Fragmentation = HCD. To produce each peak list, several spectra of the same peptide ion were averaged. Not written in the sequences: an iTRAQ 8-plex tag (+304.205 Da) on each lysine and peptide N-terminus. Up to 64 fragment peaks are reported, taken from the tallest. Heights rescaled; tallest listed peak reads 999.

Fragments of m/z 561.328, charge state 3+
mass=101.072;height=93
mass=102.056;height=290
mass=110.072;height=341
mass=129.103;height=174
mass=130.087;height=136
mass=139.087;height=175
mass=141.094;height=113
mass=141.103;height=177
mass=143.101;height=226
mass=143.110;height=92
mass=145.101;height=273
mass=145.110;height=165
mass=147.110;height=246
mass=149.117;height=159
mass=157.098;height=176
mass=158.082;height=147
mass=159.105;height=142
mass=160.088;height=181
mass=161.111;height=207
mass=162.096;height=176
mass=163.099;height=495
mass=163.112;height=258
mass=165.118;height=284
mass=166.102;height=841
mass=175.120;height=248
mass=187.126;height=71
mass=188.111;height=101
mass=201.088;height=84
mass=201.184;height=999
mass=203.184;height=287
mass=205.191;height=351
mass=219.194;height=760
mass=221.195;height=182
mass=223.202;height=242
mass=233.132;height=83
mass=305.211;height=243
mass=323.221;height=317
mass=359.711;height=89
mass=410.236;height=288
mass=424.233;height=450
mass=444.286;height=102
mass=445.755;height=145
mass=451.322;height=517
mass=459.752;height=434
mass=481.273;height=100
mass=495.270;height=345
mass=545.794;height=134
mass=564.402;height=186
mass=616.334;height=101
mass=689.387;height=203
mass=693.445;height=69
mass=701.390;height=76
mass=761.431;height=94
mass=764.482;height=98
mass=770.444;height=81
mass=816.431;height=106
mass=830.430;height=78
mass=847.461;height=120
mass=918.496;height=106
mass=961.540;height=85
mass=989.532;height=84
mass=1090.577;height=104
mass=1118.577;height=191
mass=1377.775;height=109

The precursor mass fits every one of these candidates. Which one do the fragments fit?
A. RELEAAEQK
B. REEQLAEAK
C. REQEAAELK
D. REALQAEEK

C
b and y ion matches: 2 for A, 4 for B, 13 for C and 2 for D.

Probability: 99%
Matched peaks:
| m/z | ion |
|---|---|
| 451.322 | y1+ |
| 424.233 | b4++ |
| 459.752 | b5++ |
| 495.270 | b6++ |
| 102.056 | immonium E |
| 305.211 | tag ion |
| 1118.577 | b7+ |
| 564.402 | y2+ |
| 847.461 | b4+ |
| 918.496 | b5+ |
| 1090.577 | a7+ |
| 616.334 | b8++ |
| 764.482 | y4+ |
| 101.072 | immonium Q |
| 359.711 | b3++ |
| 961.540 | a6+ |
| 989.532 | b6+ |
| 830.430 | b4-NH3+ |
| 701.390 | b3-NH3+ |
| 693.445 | y3+ |